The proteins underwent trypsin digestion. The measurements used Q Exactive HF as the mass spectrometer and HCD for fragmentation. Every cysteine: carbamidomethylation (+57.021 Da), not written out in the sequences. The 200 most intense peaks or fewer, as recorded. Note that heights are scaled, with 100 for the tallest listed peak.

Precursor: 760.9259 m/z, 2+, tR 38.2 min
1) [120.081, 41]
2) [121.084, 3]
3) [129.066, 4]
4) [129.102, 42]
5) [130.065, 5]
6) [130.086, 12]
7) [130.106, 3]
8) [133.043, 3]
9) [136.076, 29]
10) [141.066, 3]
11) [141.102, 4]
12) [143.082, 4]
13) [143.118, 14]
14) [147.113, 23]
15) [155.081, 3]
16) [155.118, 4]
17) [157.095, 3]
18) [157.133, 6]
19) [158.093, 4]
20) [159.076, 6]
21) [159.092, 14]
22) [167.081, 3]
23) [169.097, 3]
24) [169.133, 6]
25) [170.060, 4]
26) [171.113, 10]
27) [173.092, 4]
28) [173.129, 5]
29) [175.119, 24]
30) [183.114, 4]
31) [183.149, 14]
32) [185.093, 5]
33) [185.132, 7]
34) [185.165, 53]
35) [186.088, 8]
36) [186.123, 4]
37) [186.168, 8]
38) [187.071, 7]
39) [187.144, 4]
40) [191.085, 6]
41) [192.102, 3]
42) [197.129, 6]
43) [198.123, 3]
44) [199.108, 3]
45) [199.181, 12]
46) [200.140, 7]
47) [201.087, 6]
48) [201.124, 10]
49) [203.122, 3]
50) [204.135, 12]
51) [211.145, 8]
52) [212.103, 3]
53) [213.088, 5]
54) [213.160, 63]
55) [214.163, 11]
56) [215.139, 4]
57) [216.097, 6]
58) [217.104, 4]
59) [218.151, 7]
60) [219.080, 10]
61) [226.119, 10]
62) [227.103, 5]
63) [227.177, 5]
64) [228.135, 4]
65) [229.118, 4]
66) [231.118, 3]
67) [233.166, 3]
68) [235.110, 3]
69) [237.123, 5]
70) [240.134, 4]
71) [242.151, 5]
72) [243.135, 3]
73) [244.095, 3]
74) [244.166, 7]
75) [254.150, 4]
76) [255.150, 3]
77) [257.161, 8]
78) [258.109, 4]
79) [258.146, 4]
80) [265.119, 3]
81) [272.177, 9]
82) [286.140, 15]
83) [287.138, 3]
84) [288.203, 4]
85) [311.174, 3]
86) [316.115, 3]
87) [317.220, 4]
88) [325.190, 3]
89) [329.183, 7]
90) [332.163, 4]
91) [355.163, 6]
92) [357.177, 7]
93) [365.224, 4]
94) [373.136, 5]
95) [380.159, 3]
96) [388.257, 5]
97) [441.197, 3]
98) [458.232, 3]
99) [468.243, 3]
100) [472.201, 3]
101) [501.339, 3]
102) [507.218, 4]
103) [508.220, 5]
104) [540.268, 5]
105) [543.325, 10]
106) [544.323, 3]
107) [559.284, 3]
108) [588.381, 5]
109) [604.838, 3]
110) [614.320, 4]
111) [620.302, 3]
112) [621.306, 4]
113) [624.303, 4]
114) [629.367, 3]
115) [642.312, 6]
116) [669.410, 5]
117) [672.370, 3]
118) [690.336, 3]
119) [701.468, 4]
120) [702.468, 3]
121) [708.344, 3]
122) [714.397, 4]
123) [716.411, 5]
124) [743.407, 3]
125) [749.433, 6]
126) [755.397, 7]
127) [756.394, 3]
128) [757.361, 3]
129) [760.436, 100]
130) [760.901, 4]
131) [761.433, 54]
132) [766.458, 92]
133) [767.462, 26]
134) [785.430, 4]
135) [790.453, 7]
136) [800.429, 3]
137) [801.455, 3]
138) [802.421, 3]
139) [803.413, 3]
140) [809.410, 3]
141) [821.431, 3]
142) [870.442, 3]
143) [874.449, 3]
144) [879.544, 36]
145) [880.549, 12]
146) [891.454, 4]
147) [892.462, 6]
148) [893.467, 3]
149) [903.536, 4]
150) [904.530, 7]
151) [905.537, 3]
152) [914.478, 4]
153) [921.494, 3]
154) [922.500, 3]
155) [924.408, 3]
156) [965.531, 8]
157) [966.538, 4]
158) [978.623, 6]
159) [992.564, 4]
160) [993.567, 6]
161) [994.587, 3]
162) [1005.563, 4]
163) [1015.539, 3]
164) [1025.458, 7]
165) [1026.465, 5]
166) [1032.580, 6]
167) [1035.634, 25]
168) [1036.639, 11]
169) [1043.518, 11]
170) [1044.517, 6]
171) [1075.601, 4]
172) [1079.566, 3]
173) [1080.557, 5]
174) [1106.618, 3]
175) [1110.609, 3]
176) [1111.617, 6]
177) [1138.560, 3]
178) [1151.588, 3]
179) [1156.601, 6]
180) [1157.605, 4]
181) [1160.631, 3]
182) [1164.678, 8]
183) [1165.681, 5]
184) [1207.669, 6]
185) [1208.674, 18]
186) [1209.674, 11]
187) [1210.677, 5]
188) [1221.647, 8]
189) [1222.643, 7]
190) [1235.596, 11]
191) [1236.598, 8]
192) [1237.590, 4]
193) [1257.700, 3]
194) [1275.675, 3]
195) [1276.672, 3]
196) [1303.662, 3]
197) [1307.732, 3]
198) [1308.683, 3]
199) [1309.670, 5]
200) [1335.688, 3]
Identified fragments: 175.119: y1, 288.203: y2, 669.410: y6, 766.458: y7, 879.544: y8, 978.623: y9, 1035.634: y10, 1164.678: y11, 171.113: b2, 286.140: b3, 357.177: b4, 642.312: b7, 755.397: b8, 158.093: y1-NH3, 749.433: y7-NH3, 624.303: b7-H2O, 891.454: b10-H2O, 143.118: a2, 258.146: a3, 329.183: a4, 614.320: a7, 258.109: int AEG, 316.115: int DAE, 325.190: int PLN, 373.136: int DAEG, 756.394: b8 isotope, 767.462: y7 isotope, 880.549: y8 isotope, 1036.639: y10 isotope, 1165.681: y11 isotope
Top candidate: GLDAEGVLPGPLNLR [99%]
Modified residues: none
Elemental formula: C67H113N19O21
Calculated monoisotopic mass: 1519.8358 Da
Error: +0.9 ppm
Explained intensity: 23%
Cleavages seen: 10 of 14
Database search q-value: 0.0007
Neutral mass: 1519.837 Da
Residues the ladder does not order: G1-L2, G10-N13